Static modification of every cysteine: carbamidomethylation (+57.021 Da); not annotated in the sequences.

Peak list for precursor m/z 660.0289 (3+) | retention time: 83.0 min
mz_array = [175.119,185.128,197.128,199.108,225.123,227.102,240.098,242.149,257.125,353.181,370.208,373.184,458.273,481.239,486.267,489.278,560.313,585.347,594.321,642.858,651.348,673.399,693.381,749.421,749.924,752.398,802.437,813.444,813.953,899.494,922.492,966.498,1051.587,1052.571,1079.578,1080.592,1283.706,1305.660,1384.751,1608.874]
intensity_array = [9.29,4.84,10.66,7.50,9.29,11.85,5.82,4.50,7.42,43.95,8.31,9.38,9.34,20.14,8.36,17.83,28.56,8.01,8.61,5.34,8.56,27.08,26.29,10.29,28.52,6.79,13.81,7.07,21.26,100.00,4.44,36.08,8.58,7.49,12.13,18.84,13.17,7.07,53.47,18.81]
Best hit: [-17.0265]-QLQQLTDRIPELASQVR
Posterior probability: 99%
PTMs: cyclisation to pyroglutamate on the N-terminus
Elemental formula: C85H144N26O28
Calculated monoisotopic mass: 1977.0643 Da
Precursor mass error: +0.3 ppm
Share of listed intensity explained: 76%
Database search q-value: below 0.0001
Source protein: Actin cytoskeleton-regulatory complex protein PAN1 (SMACR_05347, A0A8S8ZSI4)
Organism: Sordaria macrospora
Precursor neutral mass: 1977.065 Da
Peak assignments: y8 (899.494) | y12 (1384.751) | b3 (353.181) | b8 (966.498) | y5 (560.313) | y6 (673.399) | b4 (481.239) | y14-NH3 (1608.874) | y4 (489.278) | y7 (802.437) | y11 (1283.706) | b9 (1079.578) | int PE (227.102) | a2 (197.128) | y13++ (749.421) | int TDR (373.184) | y1 (175.119) | b2 (225.123) | b5 (594.321) | a9 (1051.587) | int LTDR (486.267) | int LQQ (370.208) | int PE-CO (199.108) | int QQ (257.125) | y14++ (813.444) | int LA (185.128) | int LQ (242.149)

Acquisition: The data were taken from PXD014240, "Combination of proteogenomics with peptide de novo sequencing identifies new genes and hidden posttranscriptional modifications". The sample analysed here came from Sordaria macrospora. Sample details: strain: R19027 (wild type); genotype: wild type; genome: PRJNA391581; material: mycelium; time: 7 days; medium: BMM liquid medium; method: trypsin digestion, pH 8. Proteins were proteolysed with trypsin.